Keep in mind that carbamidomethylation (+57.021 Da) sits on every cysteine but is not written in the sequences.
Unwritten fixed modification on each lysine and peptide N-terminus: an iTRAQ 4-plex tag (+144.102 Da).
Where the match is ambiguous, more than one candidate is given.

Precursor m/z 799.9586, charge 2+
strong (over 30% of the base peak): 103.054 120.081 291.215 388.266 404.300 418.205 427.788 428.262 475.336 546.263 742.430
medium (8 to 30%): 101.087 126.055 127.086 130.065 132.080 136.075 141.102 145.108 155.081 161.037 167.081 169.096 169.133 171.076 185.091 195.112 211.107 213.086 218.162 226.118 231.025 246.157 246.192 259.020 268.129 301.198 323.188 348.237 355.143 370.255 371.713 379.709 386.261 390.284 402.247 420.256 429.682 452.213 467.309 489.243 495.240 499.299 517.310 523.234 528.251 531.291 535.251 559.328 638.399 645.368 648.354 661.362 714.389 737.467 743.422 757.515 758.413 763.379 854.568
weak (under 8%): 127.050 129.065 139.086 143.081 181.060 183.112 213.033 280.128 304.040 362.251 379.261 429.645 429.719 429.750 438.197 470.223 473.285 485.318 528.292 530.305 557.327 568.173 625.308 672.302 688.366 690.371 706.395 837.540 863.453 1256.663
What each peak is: 291.215 is y1; 404.300 is y2; 475.336 is y3; 638.399 is y4; 737.467 is y5; 246.157 is b1; 517.310 is b4; 648.354 is b5; 763.379 is b6; 428.262 is b3-H2O; 499.299 is b4-H2O; 218.162 is a1; 136.075 is Y immonium; 145.108 is intact tag
Proposed peptides:
* TVTAMDVVYALK (prob. 99%)
Elemental formula: C67[13C]6H123N15[15N]2O20S
Intensity explained: 26%
Cleavages seen: 9 of 11
Protein's organism: Homo sapiens

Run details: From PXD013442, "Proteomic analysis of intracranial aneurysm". The sample analysed here came from Homo sapiens. Sample details: material: brain vessel tissue; groups in itraq mix: control and three intracranial aneurysm subgroups (pooled). Digested with trypsin. Fragmentation was carried out by HCD, with LTQ Orbitrap as the instrument.